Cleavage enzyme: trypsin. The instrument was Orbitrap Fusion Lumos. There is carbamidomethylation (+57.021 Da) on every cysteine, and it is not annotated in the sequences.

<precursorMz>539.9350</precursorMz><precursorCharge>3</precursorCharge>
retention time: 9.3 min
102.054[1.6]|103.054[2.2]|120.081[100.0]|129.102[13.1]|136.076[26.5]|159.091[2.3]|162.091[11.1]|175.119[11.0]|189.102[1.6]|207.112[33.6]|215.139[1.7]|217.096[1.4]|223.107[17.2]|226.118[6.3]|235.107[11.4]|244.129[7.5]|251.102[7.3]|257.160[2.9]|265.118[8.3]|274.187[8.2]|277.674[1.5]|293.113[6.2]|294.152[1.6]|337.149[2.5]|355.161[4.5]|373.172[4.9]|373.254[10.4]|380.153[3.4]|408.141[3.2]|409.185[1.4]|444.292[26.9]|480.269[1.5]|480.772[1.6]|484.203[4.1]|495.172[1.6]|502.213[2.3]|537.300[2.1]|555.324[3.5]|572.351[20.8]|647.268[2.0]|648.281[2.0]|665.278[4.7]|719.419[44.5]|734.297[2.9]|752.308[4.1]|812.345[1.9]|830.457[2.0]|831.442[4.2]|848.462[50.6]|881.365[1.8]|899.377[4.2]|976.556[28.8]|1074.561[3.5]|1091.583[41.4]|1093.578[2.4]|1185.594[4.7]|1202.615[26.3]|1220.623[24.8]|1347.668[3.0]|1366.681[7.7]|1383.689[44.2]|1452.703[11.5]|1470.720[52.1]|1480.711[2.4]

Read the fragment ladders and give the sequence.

Neutral precursor mass: 1616.783 Da, from m/z 539.9350 at charge 3+.

y ions read from the C-terminal end; the starting point is water plus a proton (19.018):
y1 175.119: +156.101 = R
y2 274.187: +99.068 = V
y3 373.254: +99.067 = V
y4 444.292: +71.038 = A
y5 572.351: +128.059 = Q
y6 719.419: +147.068 = F
y7 848.462: +129.043 = E
y8 976.556: +128.094 = K
y9 1091.583: +115.027 = D
y10 1220.623: +129.040 = E
y11 1383.689: +163.066 = Y
y12 1470.720: +87.031 = S
Interval from the last y ion to the full peptide (MH+): 147.07 = F

The b series goes from the N-terminus, and its starting value is a proton (1.007):
b2 235.107: +234.100 = a gap consistent with A + Y, or F + S, or H + P
b 899.377: +664.270 = an unresolved gap

It matches FSYEDKEFQAVVR, which is 1616.783 Da by calculation.

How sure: 0.99
Peak annotations:
F immonium: 120.081
y(12): 1470.720
y(7): 848.462
y(6): 719.419
y(11): 1383.689
y(9): 1091.583
a(2): 207.112
y(8): 976.556
y(4): 444.292
Y immonium: 136.076
y(10)-18: 1202.615
y(10): 1220.623
y(5): 572.351
internal-SY-28: 223.107
y(12)-18: 1452.703
b(2): 235.107
y(1): 175.119
y(3): 373.254
internal-YE-28: 265.118
y(2): 274.187
internal-DK: 244.129
internal-SY: 251.102
internal-YE: 293.113
internal-EDK: 373.172
internal-EDK-18: 355.161
b(7): 899.377
y(7)-17: 831.442
y(5)-17: 555.324
y(9)-17: 1074.561
internal-YED: 408.141
y(2)-17: 257.160
internal-EDKE: 502.213
y(7)-18: 830.457
b(7)-18: 881.365
internal-SYED: 495.172
E immonium: 102.054
y(8)-17(2+)+i: 480.772
y(8)-17(2+): 480.269
b(2)-18: 217.096